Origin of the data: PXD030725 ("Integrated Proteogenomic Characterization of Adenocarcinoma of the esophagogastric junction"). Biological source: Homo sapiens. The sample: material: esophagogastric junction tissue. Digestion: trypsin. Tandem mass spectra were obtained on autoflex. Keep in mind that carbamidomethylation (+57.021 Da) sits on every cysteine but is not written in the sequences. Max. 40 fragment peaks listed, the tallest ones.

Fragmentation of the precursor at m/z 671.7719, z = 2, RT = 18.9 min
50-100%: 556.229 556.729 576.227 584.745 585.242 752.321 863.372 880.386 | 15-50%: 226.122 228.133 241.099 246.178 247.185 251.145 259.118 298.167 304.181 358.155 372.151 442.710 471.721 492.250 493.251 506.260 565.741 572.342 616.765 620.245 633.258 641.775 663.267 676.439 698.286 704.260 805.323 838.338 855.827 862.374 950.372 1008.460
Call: SSCQQEMMDVK (prob. 99%)
Precursor error: -5.3 ppm | Share of listed intensity explained: 37% | Bond coverage: 6 of 10 | Neutral mass: 1341.529 Da | Peptide ends: one end was not made by the enzyme | Order not shown by the fragments: E6-M7, M8-D9, V10-K11
Identified fragments: y2 246.18; y4 492.25; y6 752.32; y7 880.39; y8 1008.46; y9^2 584.75; y7-H2O 862.37; y7-NH3 863.37; y9-NH3^2 576.23; prec-NH3^2 663.27; y9^2 13C 585.24